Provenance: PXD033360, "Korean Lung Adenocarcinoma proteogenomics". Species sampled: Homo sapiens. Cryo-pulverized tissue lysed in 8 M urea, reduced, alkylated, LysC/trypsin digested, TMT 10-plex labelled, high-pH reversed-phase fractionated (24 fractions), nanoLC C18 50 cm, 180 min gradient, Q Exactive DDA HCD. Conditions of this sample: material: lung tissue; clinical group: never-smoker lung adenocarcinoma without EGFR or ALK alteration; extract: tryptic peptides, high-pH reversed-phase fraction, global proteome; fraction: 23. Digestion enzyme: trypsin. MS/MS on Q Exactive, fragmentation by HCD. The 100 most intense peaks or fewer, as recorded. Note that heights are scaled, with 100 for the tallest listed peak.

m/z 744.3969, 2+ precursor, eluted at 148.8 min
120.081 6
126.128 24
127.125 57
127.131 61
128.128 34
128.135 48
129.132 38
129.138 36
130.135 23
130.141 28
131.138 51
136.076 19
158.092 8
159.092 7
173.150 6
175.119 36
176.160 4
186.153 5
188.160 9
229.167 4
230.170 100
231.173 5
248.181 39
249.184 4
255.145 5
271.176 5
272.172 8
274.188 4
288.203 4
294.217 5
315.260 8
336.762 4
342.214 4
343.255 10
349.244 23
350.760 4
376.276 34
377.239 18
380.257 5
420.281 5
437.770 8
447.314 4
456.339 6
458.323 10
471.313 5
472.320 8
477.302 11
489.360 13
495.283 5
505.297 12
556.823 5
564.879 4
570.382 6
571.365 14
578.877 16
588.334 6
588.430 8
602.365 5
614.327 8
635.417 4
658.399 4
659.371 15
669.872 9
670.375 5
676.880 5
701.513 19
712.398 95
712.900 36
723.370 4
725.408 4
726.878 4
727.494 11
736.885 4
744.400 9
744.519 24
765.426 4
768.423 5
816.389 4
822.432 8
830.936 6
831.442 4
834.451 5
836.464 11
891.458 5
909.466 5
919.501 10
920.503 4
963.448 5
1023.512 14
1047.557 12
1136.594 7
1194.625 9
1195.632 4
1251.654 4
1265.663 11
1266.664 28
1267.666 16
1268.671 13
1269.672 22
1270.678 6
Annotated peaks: 230.170 tag ion, 712.398 p-CH4SO²⁺, 127.131 reporter ion, 127.125 reporter ion, 131.138 reporter ion, 128.135 reporter ion, 129.132 reporter ion, 712.900 p-CH4SO²⁺ M+1, 129.138 reporter ion, 175.119 y1, 128.128 reporter ion, 130.141 reporter ion, 126.128 reporter ion, 130.135 reporter ion, 349.244 a1, 136.076 imm(Y), 377.239 b1, 659.371 b4-CH4SO, 1023.512 b7-CH4SO, 505.297 b2, 1047.557 y9-CH4SO, 477.302 a2, 836.464 y7, 919.501 y8-CH4SO, 744.400 p²⁺, 822.432 b5-CH4SO, 158.092 y1-NH3, 1136.594 b8-CH4SO, 588.334 b3-CH4SO, 120.081 imm(F), 231.173 tag ion M+1, 271.176 y2-NH3, 909.466 b6-CH4SO, 602.365 y5, 765.426 y6, 920.503 y8-CH4SO M+1, 723.370 b4, 288.203 y2
Leading candidate: [+229.1629]-FQM[+15.9949]AYSNLLR
Confidence: secure, 99%
Modifications: a TMT 6/10/11-plex tag on the N-terminus and oxidation on M3
Share of listed intensity explained: 63%
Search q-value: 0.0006
Source protein: Signal recognition particle 14 kDa protein (SRP14, P37108)
Order not fixed by the main ion series: S6-L8